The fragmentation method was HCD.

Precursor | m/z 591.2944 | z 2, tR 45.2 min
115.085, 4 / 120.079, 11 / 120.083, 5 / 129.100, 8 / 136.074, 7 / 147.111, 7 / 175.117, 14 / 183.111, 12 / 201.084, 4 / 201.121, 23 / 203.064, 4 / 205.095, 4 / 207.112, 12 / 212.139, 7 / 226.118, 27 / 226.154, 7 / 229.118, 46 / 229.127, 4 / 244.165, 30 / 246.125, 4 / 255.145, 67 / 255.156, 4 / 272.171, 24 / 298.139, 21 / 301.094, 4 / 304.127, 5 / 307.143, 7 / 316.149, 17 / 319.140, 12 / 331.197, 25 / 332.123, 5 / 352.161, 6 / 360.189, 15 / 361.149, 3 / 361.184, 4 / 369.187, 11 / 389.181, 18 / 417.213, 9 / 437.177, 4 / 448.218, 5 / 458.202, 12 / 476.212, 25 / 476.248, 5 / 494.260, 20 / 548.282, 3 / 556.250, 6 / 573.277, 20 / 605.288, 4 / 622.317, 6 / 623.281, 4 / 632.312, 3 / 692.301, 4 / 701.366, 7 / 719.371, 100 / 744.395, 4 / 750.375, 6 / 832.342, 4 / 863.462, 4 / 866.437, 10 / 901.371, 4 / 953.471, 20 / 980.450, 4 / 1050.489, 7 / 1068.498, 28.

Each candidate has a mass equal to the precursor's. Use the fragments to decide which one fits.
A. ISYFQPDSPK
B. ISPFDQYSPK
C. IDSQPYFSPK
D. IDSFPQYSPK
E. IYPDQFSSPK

D fits best.

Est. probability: 0.99
Marked peaks:
| m/z | ion |
|---|---|
| 147.111 | y1 |
| 244.165 | y2 |
| 331.197 | y3 |
| 494.260 | y4 |
| 622.317 | y5 |
| 719.371 | y6 |
| 360.189 | y6++ |
| 866.437 | y7 |
| 953.471 | y8 |
| 1068.498 | y9 |
| 229.118 | b2 |
| 316.149 | b3 |
| 129.100 | y1-H2O |
| 226.154 | y2-H2O |
| 476.248 | y4-H2O |
| 605.288 | y5-NH3 |
| 701.366 | y6-H2O |
| 1050.489 | y9-H2O |
| 298.139 | b3-H2O |
| 201.121 | a2 |
| 203.064 | int DS |
| 226.118 | int PQ |
| 389.181 | int PQY |
| 476.212 | int PQYS |
| 120.079 | F immonium |
| 136.074 | Y immonium |